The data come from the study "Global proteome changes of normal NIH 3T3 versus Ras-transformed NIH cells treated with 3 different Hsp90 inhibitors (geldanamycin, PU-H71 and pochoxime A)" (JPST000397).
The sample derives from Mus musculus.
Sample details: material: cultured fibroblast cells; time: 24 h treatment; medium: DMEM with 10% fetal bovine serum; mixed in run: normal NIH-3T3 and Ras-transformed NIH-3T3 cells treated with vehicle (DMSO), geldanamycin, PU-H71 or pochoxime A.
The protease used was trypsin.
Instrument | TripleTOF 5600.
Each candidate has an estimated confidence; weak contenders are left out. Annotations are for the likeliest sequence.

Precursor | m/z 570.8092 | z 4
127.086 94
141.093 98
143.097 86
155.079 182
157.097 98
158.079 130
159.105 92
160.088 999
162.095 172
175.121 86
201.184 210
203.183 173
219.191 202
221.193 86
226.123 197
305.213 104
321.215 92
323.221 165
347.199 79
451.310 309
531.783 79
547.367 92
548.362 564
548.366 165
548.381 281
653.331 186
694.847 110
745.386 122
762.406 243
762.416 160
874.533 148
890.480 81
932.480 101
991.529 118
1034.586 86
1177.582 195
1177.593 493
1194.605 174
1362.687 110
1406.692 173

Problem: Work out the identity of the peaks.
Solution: 451.310 (y1 +K(itraq8)) | 548.366 (y2 +P) | 874.533 (y6) | 762.416 (b3 +(itraq8)-RWD) | 890.480 (b4 +Q) | 991.529 (b5 +T) | 531.783 (b6^2 +A) | 1177.593 (b7 +D) | 653.331 (b8^2 +Q) | 1406.692 (b9 +T) | 745.386 (b3-17) | 694.847 (b9-18^2) | 305.213 (whole tag)

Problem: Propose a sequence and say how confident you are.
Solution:
1. (itraq8)-RWDQTADQTPGATPK(itraq8), almost certain, 99%

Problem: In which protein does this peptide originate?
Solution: Splicing factor 3B subunit 1 (Sf3b1, Q99NB9), residues 199 to 213.

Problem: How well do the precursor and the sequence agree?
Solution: Against the calculated m/z of 570.8103, the error is -1.9 ppm.

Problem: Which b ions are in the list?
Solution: b3, b4, b5, b6, b7, b8 and b9.